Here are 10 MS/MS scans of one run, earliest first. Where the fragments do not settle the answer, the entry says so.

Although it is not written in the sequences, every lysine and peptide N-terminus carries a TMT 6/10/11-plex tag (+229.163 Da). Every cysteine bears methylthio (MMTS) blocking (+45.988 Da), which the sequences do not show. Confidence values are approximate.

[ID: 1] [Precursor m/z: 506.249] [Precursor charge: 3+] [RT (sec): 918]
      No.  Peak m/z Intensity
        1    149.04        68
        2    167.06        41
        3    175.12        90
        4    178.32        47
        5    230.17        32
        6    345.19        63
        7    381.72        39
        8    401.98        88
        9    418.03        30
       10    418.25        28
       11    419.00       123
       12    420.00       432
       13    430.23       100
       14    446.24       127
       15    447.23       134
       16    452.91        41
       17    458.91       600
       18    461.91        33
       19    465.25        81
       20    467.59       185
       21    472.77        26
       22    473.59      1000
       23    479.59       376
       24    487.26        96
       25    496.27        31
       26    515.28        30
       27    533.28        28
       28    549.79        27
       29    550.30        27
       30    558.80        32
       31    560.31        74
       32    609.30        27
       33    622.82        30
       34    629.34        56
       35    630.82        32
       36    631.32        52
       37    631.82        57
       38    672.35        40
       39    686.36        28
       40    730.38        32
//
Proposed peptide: SESRTS(+79.97)LGSQR - strong, 85% or SESRT(+79.97)SLGSQR - very weak, 15%
The peaks do not settle the modification site.
Marked peaks (top candidate):
p-H3PO4+++: 473.59
y4: 447.23
b2: 446.24
b6-H3PO4++: 430.23
y9-H3PO4++: 487.26
y1: 175.12
y5: 560.31
b4++: 345.19
y6-H3PO4: 629.34
b4-NH3: 672.35
y7-H3PO4: 730.38
intact tag: 230.17
b9-H3PO4++: 558.80
b8-H3PO4++: 515.28
b10-H3PO4++: 622.82
b3: 533.28
a2: 418.25

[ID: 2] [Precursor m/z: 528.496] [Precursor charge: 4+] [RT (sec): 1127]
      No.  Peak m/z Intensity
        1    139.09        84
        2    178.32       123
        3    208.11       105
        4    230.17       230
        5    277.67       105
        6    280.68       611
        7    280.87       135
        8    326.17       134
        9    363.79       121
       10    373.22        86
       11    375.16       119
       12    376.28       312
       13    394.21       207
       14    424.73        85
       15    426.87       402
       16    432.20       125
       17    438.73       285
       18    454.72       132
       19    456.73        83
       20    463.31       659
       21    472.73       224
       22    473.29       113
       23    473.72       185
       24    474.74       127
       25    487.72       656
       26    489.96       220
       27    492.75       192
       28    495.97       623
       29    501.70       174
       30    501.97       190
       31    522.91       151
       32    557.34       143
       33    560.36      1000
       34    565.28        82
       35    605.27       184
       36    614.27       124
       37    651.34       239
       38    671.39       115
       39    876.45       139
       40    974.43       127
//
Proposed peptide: QSHS(+79.97)PQPSS(+79.97)PEPSK - weak, 50% or QS(+79.97)HSPQPSS(+79.97)PEPSK - very weak, 20% or QSHS(+79.97)PQPS(+79.97)SPEPSK - very weak, 15% or QS(+79.97)HSPQPS(+79.97)SPEPSK - very weak, 5%
The peaks do not settle the modification site.
Marked peaks (top candidate):
y3: 560.36
y2: 463.31
b6++: 487.72
y3++: 280.68
y1: 376.28
b6-H3PO4++: 438.73
b4-H3PO4: 651.34
intact tag: 230.17
b6-H3PO4: 876.45
b4-H3PO4++: 326.17
b6: 974.43
b9-H3PO4++: 614.27
b4++: 375.16
y4-H2O: 671.39

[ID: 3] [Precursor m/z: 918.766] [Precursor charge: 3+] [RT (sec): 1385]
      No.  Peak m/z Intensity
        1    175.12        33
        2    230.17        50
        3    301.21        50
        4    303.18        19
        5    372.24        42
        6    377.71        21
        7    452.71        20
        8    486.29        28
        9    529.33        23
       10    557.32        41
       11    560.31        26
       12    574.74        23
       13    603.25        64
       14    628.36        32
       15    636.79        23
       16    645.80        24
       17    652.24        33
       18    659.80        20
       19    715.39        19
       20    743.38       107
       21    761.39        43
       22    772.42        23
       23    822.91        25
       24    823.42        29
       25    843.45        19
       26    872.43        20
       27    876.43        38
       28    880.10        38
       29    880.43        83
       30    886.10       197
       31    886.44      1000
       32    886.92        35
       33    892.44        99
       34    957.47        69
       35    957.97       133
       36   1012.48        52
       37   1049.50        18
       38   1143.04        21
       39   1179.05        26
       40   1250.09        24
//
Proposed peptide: AANAASGAGGSSAAAGSRPGDGGS(+79.97)LGSGAR - strong, 85% or something unlisted - very weak, 15%
Marked peaks:
p-H3PO4+++: 886.10
b21++ M+1: 957.97
y9-H3PO4: 743.38
b21++: 957.47
y12-H3PO4: 1012.48
b1: 301.21
intact tag: 230.17
b2: 372.24
b4: 557.32
y1: 175.12
b5: 628.36
b18++ M+1: 823.42
b3: 486.29
y6: 560.31
b18++: 822.91
b7: 772.42
a4: 529.33
y28-H3PO4++: 1143.04
y3: 303.18
b6: 715.39
b8: 843.45

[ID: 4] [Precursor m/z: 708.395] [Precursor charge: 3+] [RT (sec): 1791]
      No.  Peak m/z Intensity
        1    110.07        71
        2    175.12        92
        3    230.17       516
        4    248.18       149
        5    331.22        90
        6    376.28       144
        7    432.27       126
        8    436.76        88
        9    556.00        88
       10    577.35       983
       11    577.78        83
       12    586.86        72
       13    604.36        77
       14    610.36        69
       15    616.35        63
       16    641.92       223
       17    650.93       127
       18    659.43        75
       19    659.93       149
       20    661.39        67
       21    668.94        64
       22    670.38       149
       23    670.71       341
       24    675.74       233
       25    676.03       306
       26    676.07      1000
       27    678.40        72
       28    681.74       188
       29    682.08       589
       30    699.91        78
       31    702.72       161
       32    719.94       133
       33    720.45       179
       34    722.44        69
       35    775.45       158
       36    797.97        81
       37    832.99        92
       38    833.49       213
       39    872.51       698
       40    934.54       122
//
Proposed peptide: TTPSPKT(+79.97)PPGSASK - strong, 95%
Marked peaks:
b7-H3PO4++: 577.35
y7: 872.51
intact tag: 230.17
p-H3PO4+++: 675.74
p-NH3+++: 702.72
y6: 775.45
y1: 376.28
b2: 432.27
b1: 331.22
y7++: 436.76
y5: 678.40
b4: 616.35

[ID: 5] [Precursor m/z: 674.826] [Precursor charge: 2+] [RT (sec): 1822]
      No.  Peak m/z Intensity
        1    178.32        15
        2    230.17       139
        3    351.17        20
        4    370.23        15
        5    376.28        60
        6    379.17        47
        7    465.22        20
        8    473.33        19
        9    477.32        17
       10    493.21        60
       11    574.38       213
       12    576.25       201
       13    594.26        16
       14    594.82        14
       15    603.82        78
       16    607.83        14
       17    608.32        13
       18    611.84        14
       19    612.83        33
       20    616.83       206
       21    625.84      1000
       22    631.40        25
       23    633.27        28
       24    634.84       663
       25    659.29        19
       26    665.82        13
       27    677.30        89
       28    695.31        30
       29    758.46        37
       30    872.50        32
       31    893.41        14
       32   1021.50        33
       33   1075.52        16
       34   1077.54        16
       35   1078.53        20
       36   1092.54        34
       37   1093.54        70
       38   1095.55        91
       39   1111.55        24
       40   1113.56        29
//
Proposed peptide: CNTT(+79.97)PTK - strong, 95%
Marked peaks:
p-H3PO4++: 625.84
y3: 574.38
b3-H2O: 576.25
intact tag: 230.17
b4-H3PO4: 677.30
y1: 376.28
b2: 493.21
b1: 379.17
y5-H3PO4: 758.46
y6-H3PO4: 872.50
a1: 351.17
a2: 465.22
y2: 477.32
b3: 594.26
p-H2O++: 665.82

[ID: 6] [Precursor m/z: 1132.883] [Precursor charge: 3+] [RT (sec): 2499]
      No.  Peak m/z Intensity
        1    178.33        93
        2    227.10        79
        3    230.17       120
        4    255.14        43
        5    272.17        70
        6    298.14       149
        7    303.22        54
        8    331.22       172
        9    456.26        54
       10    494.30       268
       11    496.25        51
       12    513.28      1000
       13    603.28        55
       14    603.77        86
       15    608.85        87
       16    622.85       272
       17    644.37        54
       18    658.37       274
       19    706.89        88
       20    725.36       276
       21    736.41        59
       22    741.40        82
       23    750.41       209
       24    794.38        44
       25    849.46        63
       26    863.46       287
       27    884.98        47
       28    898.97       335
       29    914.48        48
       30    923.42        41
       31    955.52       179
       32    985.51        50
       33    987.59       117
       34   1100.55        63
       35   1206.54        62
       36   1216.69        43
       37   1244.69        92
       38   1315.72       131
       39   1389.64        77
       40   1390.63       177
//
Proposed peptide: TPSKDQEAPSPEALPSPGQES(+79.97)PDGPSPR - very strong, 99%
Marked peaks:
y5: 513.28
b13++: 898.97
b12++: 863.46
y7: 725.36
b8++: 658.37
b7++: 622.85
b5++: 494.30
b10++: 750.41
b14++: 955.52
b1: 331.22
int(EAP): 298.14
b8: 1315.72
intact tag: 230.17
b5: 987.59
b7: 1244.69
b9++: 706.89
b10-H2O++: 741.40
int(PE): 227.10
y14-H3PO4: 1389.64
y2: 272.17
y12-H3PO4++: 603.28
y4: 456.26
a1: 303.22
y5-NH3: 496.25
int(PSKDQE): 914.48
y8-H3PO4: 794.38
a7: 1216.69
y2-NH3: 255.14
y9-H3PO4: 923.42

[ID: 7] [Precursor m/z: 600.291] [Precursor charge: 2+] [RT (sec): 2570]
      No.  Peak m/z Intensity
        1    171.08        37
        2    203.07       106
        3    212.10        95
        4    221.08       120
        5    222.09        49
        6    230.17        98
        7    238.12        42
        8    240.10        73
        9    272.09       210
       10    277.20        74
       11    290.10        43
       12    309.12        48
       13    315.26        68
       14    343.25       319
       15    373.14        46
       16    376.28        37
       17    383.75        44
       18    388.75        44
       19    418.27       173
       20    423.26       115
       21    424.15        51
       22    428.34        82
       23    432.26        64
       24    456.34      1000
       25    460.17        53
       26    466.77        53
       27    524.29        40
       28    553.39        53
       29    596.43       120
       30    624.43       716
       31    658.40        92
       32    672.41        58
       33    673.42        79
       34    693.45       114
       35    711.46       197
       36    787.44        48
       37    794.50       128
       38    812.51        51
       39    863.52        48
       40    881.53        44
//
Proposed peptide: LIPASTS(+79.97)SD - strong, 85% or LIPASTSS(+79.97)D - very weak, 10%
The peaks do not settle the modification site.
Marked peaks (top candidate):
b2: 456.34
b4: 624.43
b1: 343.25
b5: 711.46
b6-H2O: 794.50
y2: 221.08
a4: 596.43
b5-H2O: 693.45
y2-H2O: 203.07
intact tag: 230.17
a2: 428.34
a1: 315.26
b3: 553.39
b6: 812.51
b7-H3PO4: 881.53
y3-H3PO4: 290.10

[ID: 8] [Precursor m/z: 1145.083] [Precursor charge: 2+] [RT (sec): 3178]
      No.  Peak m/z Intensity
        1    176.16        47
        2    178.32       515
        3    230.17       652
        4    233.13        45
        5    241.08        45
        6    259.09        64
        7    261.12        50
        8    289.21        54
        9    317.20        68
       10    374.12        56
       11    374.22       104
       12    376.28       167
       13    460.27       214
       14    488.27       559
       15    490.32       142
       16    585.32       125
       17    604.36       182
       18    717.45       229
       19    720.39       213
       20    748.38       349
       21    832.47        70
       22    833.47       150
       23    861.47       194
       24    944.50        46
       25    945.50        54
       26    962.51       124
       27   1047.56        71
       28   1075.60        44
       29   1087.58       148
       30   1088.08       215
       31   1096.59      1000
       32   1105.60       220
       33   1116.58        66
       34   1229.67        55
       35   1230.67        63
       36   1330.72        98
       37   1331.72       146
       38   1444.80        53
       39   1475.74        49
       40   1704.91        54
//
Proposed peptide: SGNPYITLS(+79.97)SQDINNK - strong, 95%
Marked peaks:
intact tag: 230.17
b3: 488.27
b5: 748.38
y4: 717.45
a3: 460.27
a5: 720.39
b6: 861.47
y3: 604.36
y1: 376.28
a6: 833.47
y10-H3PO4 M+1: 1331.72
y2: 490.32
b4: 585.32
b7: 962.51
b2: 374.22
y10-H3PO4: 1330.72
y7: 1047.56
y5: 832.47
b1: 317.20
y8-H3PO4: 1116.58
y9-H3PO4 M+1: 1230.67
y9-H3PO4: 1229.67
b7-H2O M+1: 945.50
a1: 289.21
int(PY): 261.12
b7-H2O: 944.50
int(PY-CO): 233.13
b8: 1075.60

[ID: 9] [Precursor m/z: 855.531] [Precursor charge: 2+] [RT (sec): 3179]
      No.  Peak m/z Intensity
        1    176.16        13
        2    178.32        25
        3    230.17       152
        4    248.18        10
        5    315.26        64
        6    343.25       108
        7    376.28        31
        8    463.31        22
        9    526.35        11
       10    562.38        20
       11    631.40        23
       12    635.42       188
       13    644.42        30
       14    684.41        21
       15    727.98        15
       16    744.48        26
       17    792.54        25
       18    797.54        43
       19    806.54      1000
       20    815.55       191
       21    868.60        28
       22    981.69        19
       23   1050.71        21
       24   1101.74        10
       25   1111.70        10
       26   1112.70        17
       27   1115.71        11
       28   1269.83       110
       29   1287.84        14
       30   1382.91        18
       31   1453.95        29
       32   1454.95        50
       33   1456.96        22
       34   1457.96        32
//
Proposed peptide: LPAKLS(+79.97)VSK - very strong, 99%
Marked peaks:
p-H3PO4++: 806.54
y8-H3PO4++: 635.42
intact tag: 230.17
y8-H3PO4: 1269.83
b1: 343.25
a1: 315.26
y1: 376.28
b4: 868.60
y5-H3PO4: 744.48
y4-H3PO4: 631.40
y2: 463.31
y8++: 684.41
b6-H3PO4: 1050.71
y3: 562.38
b5: 981.69
int(PAK): 526.35
y6-H3PO4: 1101.74

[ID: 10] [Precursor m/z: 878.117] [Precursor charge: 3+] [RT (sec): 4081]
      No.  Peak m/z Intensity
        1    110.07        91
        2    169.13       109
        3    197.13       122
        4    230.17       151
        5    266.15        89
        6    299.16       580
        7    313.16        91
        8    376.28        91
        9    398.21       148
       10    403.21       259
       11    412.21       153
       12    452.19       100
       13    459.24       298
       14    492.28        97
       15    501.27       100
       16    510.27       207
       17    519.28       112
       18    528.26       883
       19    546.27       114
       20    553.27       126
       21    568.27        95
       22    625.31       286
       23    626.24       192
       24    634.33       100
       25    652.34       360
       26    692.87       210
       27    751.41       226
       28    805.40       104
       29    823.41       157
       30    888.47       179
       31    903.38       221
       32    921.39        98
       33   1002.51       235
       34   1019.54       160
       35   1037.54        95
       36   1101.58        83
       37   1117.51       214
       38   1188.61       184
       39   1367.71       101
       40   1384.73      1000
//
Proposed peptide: GGDS(+79.97)PPTITIPVSVNHVVSGSFR - very strong, 99%
Marked peaks:
y13: 1384.73
b4-H3PO4: 528.26
y6: 652.34
b3: 459.24
b5-H3PO4: 625.31
y9: 1002.51
y7: 751.41
b7-H2O: 903.38
b9-H2O: 1117.51
y13++: 692.87
b4: 626.24
y11: 1188.61
y8: 888.47
b7-H3PO4: 823.41
intact tag: 230.17
y5: 553.27
int(PV): 197.13
int(PV-CO): 169.13
y13-NH3: 1367.71
y6-H2O: 634.33
b7: 921.39
b9-H3PO4: 1037.54
imm. H: 110.07
y10: 1101.58

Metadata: Derived from Mus musculus. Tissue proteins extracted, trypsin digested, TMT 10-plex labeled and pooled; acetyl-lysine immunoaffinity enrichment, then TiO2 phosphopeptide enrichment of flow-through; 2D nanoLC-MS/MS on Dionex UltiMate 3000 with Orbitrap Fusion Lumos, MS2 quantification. Digestion: trypsin. Mass spectrometer: Orbitrap Fusion Lumos.